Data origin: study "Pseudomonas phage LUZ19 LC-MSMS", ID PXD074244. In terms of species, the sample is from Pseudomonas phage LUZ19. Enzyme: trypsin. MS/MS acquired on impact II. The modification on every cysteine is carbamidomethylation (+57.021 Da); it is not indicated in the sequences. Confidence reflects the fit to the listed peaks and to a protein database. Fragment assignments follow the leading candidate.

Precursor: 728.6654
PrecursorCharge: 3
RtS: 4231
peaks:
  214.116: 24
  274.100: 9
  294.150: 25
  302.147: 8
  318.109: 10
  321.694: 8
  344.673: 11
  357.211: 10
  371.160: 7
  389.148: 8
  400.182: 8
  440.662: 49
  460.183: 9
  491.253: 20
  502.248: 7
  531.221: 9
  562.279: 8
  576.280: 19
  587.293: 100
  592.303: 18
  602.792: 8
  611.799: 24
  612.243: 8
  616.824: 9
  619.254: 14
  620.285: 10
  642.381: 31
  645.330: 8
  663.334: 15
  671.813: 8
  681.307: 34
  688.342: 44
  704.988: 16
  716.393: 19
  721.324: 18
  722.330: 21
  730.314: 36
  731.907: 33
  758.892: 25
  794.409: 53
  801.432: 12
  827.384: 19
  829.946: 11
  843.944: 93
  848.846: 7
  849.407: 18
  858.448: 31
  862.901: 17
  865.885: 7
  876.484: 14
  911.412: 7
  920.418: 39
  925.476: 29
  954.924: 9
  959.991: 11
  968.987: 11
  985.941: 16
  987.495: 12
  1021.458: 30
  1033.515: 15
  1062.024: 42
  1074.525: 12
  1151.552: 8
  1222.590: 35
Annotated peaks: y6 (642.381); y6²⁺ (321.694); y8 (876.484); y15²⁺ (827.384); y16²⁺ (862.901); y17²⁺ (920.418); y18²⁺ (985.941); y19²⁺ (1021.458); y19³⁺ (681.307); y20³⁺ (704.988); b3 (214.116); b5 (460.183); b6 (531.221); y11-H2O²⁺ (587.293); y17-H2O²⁺ (911.412); internal AMD (318.109); internal AAMD (389.148)
Interpretation: AAAMDAPVDLEDAFSPGVLEK + a potassium ion in place of a proton (+37.956 Da) (site open)
Estimated probability: 0.40
Precursor neutral mass: 2182.974 Da